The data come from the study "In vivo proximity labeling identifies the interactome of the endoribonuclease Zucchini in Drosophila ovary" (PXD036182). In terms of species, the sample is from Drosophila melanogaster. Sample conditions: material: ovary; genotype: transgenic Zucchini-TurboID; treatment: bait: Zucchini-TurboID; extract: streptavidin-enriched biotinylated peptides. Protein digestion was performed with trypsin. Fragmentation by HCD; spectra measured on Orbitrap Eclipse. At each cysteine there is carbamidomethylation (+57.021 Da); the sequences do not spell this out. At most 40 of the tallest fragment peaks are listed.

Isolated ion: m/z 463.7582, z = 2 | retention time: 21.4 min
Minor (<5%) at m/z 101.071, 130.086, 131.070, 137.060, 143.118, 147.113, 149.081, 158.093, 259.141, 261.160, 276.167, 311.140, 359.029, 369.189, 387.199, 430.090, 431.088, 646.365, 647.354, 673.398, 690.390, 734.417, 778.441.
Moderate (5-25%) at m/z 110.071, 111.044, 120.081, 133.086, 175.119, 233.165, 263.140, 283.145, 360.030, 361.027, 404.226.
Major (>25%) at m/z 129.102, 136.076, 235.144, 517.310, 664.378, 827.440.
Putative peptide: VYFIQTR
P(correct): 99%
Modifications: none; Elemental formula: C44H67N11O11; Calculated mass: 925.5022 Da; Matched intensity: 76%; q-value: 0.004; Order not fixed by the main ion series: none
Peak annotations: y5 (664.378) | immonium Y (136.076) | a2 (235.144) | y4 (517.310) | y6 (827.440) | immonium F (120.081) | y3 (404.226) | b2 (263.140) | y1 (175.119) | internal-FI-CO (233.165) | internal-YF-CO (283.145) | y3-NH3 (387.199) | y2 (276.167) | y1-NH3 (158.093) | y5-H2O (646.365) | y2-NH3 (259.141) | immonium Q (101.071) | y5-NH3 (647.354) | internal-FI (261.160) | internal-YF (311.140)